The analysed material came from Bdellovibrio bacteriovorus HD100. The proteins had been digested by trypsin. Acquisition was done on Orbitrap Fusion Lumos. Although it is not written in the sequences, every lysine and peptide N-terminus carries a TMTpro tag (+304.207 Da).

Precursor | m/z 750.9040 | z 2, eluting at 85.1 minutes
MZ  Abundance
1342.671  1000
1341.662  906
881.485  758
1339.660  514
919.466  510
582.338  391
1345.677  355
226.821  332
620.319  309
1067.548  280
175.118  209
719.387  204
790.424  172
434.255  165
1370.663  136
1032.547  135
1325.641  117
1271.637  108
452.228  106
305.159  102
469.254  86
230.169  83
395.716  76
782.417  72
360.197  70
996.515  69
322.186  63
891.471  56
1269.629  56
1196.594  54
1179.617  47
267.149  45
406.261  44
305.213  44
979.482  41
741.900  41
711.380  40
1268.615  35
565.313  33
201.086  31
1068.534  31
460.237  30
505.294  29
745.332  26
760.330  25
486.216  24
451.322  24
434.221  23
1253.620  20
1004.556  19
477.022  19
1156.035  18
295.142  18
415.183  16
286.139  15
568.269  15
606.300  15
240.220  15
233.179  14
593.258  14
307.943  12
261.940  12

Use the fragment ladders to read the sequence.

With a charge of 2+, the precursor at m/z 750.9040 amounts to 1499.793 Da as a neutral molecule.

In the y series, reading runs from the C-terminus and begins at water plus a proton (19.018):
y1 175.118: +156.100 = R
y2 322.186: +147.068 = F
y3 469.254: +147.068 = F
y4 582.338: +113.084 = L/I
y5 711.380: +129.042 = E
y6 782.417: +71.037 = A
y7 881.485: +99.068 = V
y8 996.515: +115.030 = D
y9 1067.548: +71.033 = A
The last y ion falls 433.25 short of MH+, which corresponds to E with the terminal +304.21

b ions, from the N-terminus, starting at a proton (1.007):
b1 434.255: +433.248 = E with the terminal +304.21
b2 505.294: +71.039 = A
b3 620.319: +115.025 = D
b4 719.387: +99.068 = V
b5 790.424: +71.037 = A
b6 919.466: +129.042 = E
b7 1032.547: +113.081 = L/I
b8 1179.617: +147.070 = F
Beyond the last b ion, up to the whole peptide (MH+, less water): 303.17 = a gap that may be F + R (this step gives no order)

The peptide comes out as EADVAEIFFR, calculated mass 1499.794 Da. The masses do not tell L from I, so that choice is not read from the ladders.

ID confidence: confident
Peak labels:
  175.118 y1
  322.186 y2
  469.254 y3
  582.338 y4
  711.380 y5
  782.417 y6
  881.485 y7
  996.515 y8
  1067.548 y9
  434.255 b1
  505.294 b2
  620.319 b3
  719.387 b4
  790.424 b5
  919.466 b6
  1032.547 b7
  1179.617 b8
  305.159 y2-NH3
  452.228 y3-NH3
  565.313 y4-NH3
  979.482 y8-NH3
  406.261 a1
  891.471 a6
  1004.556 a7
  741.900 parent-H2O++
  201.086 int AE
  267.149 int FF-CO
  286.139 int ADV
  295.142 int FF
  415.183 int DVAE
  305.213 intact tag